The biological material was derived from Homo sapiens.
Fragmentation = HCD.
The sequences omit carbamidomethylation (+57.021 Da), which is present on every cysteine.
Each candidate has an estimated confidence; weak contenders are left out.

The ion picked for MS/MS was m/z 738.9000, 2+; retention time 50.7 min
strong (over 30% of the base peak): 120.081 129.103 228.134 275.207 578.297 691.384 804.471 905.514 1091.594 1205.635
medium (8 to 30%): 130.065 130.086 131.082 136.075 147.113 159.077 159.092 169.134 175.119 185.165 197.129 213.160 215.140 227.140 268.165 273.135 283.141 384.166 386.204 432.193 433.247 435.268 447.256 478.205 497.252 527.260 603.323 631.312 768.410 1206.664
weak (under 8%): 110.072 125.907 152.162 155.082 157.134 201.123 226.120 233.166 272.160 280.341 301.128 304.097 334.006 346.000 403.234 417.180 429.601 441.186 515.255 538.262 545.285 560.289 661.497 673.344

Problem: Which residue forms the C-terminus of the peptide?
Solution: That is lysine (K).

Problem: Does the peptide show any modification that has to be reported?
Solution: No, nothing to report.

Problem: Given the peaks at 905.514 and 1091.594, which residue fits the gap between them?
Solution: The gap equals 186.080 and corresponds to tryptophan (W), which has a residue mass of 186.079.

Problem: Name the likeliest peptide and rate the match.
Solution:
1) SAINWTLIMGDKK (firm, 99%)

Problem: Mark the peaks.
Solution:
mz,ion
147.113,y1
275.207,y2
447.256,y4
578.297,y5
691.384,y6
804.471,y7
905.514,y8
1091.594,y9
1205.635,y10
603.323,y10(2+)
159.077,b2
272.160,b3
386.204,b4
129.103,y1-H2O
130.086,y1-NH3
560.289,y5-H2O
768.410,b7-H2O
131.082,a2
197.129,TL-H2O internal
215.140,TL internal
228.134,IN internal
273.135,NW-CO internal
301.128,NW internal
304.097,MGD internal
417.180,IMGD internal
432.193,MGDK internal
159.092,W immonium

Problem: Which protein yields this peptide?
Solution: Mitochondrial 10-formyltetrahydrofolate dehydrogenase (ALDH1L2, Q3SY69), residues 139 to 151.

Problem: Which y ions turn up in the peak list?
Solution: y1, y2, y4, y5, y6, y7, y8, y9 and y10.

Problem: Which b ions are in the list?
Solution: b2, b3 and b4.